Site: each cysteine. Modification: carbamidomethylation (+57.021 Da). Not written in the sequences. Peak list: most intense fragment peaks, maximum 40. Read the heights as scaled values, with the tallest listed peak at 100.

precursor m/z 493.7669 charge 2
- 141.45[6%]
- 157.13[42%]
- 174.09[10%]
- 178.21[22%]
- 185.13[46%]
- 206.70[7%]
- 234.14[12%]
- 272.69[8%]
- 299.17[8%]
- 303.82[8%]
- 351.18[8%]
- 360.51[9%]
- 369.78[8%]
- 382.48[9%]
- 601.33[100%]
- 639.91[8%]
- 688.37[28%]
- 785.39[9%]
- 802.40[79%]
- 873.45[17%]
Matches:
1. LANSPGNVSK: 99%
PTMs: none; Elemental formula: C41H71N13O15; Calculated mass: 985.5193 Da; Precursor mass error: -0.0 ppm; Backbone bonds with an ion: 5 of 9; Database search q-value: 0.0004; Precursor neutral mass: 985.519 Da; Residues the ladder does not order: P5-V8, S9-K10
Assignments:
m/z 601.33: y_6
m/z 802.40: y_8
m/z 185.13: b_2
m/z 157.13: a_2
m/z 688.37: y_7
m/z 873.45: y_9
m/z 234.14: y_2
m/z 785.39: y_8-NH3
m/z 299.17: b_3

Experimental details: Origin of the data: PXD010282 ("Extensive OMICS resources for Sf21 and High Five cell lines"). Species listed for the study: Spodoptera frugiperda and Trichoplusia ni. Sample conditions: strain: High Five; material: cells; extract: tryptic peptides, high pH reversed-phase prefractionated; method: MaxQuant Andromeda peak list, HCD FTMS. Proteins were cut into peptides with trypsin. Where isotope peaks gave a fragment's charge, it was converted to its singly charged m/z.